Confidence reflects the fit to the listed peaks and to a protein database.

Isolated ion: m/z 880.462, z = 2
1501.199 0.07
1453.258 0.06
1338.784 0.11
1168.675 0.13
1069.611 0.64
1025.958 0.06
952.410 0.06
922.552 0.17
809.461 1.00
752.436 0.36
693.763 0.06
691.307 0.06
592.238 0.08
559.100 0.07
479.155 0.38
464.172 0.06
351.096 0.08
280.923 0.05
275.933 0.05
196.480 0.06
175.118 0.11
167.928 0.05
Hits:
1) C(triox)AQAGLVFIGPPAQAIR [85%]
Mods: trioxidation on C1; Molecular formula: C77H126N22O23S; Theoretical neutral mass: 1758.9087 Da; Matched intensity: 83%; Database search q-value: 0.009; Source protein: Methylcrotonoyl-CoA carboxylase subunit alpha, mitochondrial (mccc-1, O45430); Location: 112-128; Organism: Caenorhabditis elegans; Order not shown by the fragments: C1-Q3, P11-I16
Assigned peaks: 175.12 y(1), 351.10 b(3), 479.16 b(5), 592.24 b(6), 691.31 b(7), 752.44 y(7), 809.46 y(8), 922.55 y(9), 1069.61 y(10), 1168.68 y(11), 1338.78 y(13)

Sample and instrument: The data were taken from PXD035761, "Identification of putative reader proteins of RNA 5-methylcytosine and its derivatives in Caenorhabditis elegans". The sample was obtained from Caenorhabditis elegans. Protease: trypsin. Measurements were performed with Q Exactive as the instrument. Peaks come from MaxQuant's processed lists, in which most multiply charged fragments are given as 1+.